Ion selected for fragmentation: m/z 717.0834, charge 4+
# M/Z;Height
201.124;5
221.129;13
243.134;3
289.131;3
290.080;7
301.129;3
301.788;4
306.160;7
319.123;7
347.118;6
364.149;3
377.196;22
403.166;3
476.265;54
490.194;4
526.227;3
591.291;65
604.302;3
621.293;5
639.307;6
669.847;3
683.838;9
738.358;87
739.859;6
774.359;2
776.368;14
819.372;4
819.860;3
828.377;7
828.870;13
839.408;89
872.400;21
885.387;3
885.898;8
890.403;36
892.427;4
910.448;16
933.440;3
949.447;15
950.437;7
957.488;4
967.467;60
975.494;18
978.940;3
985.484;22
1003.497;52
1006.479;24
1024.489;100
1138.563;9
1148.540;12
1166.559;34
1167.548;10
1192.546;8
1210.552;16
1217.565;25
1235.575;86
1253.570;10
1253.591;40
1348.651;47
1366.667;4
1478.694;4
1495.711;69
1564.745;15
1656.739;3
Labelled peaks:
internal SL 201.12
internal LE 243.13
y2-NH3 289.13
internal EC(+57.02) 290.08
internal WGG 301.13
y2 306.16
internal C(+57.02)W-CO 319.12
internal C(+57.02)W 347.12
internal TFD 364.15
y3 377.20
internal LEC(+57.02) 403.17
y4 476.27
internal SLEC(+57.02) 490.19
b5 526.23
y5 591.29
b6-H2O 621.29
b6 639.31
b12²⁺ 683.84
y6 738.36
b7 776.37
b14-H2O²⁺ 819.37
b14-NH3²⁺ 819.86
b14²⁺ 828.38
y7 839.41
b8-H2O 872.40
b8 890.40
y8-H2O 892.43
y8 910.45
y9-H2O 949.45
y9-NH3 950.44
y9 967.47
a9 975.49
b9-H2O 985.48
b9 1003.50
y10-H2O 1006.48
y10 1024.49
a10 1138.56
b10-H2O 1148.54
b10 1166.56
y11-H2O 1192.55
b11-H2O 1235.58
b11 1253.59
b12-H2O 1348.65
b12 1366.67
b13-NH3 1478.69
b13 1495.71
What it could be:
1. ETSHALHNLYSLEC(+57.02)WGGATFDVAMR (firm, 99%)
Molecular formula: C125H185N35O39S2
Theoretical neutral mass: 2864.3010 Da
Mass error: +1.2 ppm
Cleavages seen: 19 of 24
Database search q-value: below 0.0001
Source protein: Pyruvate carboxylase (SMACR_05967, A0A8S8ZUM7)
Protein's organism: Sordaria macrospora
Precursor neutral mass: 2864.304 Da
Residues the ladder does not order: E1-A5, M24-R25

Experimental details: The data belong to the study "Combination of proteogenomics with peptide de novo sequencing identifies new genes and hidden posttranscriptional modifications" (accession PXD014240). The sample under study is from Sordaria macrospora. Conditions of this sample: strain: R19027 (wild type); genotype: wild type; genome: PRJNA391581; material: mycelium; time: 7 days; medium: BMM liquid medium; method: trypsin digestion, pH 8. Cleaved with trypsin.